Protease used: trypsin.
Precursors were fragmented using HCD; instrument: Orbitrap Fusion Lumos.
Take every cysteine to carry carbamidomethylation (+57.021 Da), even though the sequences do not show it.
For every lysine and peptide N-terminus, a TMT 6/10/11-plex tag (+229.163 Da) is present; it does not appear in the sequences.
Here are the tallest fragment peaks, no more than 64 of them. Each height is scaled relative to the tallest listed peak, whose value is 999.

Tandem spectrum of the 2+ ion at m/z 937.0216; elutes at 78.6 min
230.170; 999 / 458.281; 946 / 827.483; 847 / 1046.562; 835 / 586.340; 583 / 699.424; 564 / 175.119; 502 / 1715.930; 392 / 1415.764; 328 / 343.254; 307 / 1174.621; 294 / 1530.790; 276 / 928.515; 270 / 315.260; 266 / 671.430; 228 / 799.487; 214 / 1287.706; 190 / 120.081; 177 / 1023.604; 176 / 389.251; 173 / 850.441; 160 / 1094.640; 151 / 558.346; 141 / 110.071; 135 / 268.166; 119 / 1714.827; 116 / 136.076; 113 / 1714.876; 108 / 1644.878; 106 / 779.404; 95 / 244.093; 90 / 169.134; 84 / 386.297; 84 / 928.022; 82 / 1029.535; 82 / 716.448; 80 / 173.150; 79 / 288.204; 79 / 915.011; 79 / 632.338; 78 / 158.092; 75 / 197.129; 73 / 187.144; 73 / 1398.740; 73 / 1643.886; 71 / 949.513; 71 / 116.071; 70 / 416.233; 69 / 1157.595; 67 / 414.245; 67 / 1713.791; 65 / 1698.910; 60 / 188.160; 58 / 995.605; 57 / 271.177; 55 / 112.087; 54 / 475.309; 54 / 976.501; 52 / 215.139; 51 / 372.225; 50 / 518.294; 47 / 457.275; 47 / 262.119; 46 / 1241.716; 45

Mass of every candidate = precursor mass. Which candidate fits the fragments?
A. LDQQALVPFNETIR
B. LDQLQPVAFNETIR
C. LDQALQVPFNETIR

Answer: B

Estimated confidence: high
Assignments: 230.170 -> whole tag; 458.281 -> b2+; 827.483 -> b5+; 1046.562 -> y9+; 586.340 -> b3+; 699.424 -> b4+; 175.119 -> y1+; 1415.764 -> y12+; 343.254 -> b1+; 1174.621 -> y10+; 1530.790 -> y13+; 928.515 -> precursor-NH3++; 315.260 -> a1+; 671.430 -> a4+; 799.487 -> a5+; 1287.706 -> y11+; 120.081 -> imm(F); 1023.604 -> b7+; 389.251 -> y3+; 850.441 -> y7+; 1094.640 -> b8+; 558.346 -> a3+; 268.166 -> int(PVA); 779.404 -> y6+; 244.093 -> int(DQ); 169.134 -> int(PV-CO); 928.022 -> precursor-H2O++; 1029.535 -> y9-NH3+; 288.204 -> y2+; 632.338 -> y5+; 158.092 -> y1-NH3+; 197.129 -> int(PV); 187.144 -> int(TI-CO); 1398.740 -> y12-NH3+; 949.513 -> y8+; 1157.595 -> y10-NH3+; 995.605 -> a7+; 271.177 -> y2-NH3+; 112.087 -> imm(R-NH3); 215.139 -> int(TI); 372.225 -> y3-NH3+; 518.294 -> y4+; 262.119 -> int(FN); 1241.716 -> b9+